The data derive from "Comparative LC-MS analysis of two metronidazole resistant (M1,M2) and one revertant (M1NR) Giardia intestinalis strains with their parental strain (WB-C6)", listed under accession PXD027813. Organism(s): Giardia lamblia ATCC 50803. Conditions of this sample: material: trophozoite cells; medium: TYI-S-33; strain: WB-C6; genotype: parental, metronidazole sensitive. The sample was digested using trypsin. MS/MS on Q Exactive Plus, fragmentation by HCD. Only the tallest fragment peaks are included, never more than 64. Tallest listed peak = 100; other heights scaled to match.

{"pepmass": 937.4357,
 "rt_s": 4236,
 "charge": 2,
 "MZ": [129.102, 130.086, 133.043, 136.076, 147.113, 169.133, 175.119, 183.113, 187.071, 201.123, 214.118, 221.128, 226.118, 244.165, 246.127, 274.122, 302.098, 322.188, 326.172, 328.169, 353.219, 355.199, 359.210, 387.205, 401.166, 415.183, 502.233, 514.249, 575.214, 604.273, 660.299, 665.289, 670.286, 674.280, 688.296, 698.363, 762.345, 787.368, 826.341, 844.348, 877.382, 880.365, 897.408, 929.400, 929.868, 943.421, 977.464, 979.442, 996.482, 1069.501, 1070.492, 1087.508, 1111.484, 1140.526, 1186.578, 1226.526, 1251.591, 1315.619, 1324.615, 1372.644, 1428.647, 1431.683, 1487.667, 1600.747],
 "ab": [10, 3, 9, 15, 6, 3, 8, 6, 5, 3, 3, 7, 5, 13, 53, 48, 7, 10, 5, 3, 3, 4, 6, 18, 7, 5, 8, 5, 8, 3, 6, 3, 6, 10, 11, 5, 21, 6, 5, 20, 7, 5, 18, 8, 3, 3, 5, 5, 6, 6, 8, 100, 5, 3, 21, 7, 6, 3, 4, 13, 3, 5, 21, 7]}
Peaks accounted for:
- y1-H2O, 129.102
- y1-NH3, 130.086
- a1, 133.043
- y1, 147.113
- internal-GE, 187.071
- y2, 244.165
- a2, 246.127
- b2, 274.122
- internal-DGE, 302.098
- internal-EVP, 326.172
- y3-H2O, 355.199
- a3, 359.210
- b3, 387.205
- internal-DGEV, 401.166
- internal-IDGE, 415.183
- b4, 502.233
- y5, 604.273
- a6, 660.299
- b6-H2O, 670.286
- b6, 688.296
- y7, 762.345
- b7, 787.368
- y10-H2O, 1069.501
- y10, 1087.508
- y11, 1186.578
- y12, 1315.619
- y13, 1372.644
- y14, 1487.667
- y15, 1600.747
Leading candidate: C(cam)LIDGEVPLDGTC(cam)AEPK
Match confidence: very strong
PTMs: carbamidomethylation on C1 and carbamidomethylation on C13
Calculated monoisotopic mass: 1872.8598 Da
Mass error: -1.5 ppm
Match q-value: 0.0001
Observed mass: 1872.857 Da
Stretches of unproven order: C1-L2, P8-D10, G11-T12, C13-E15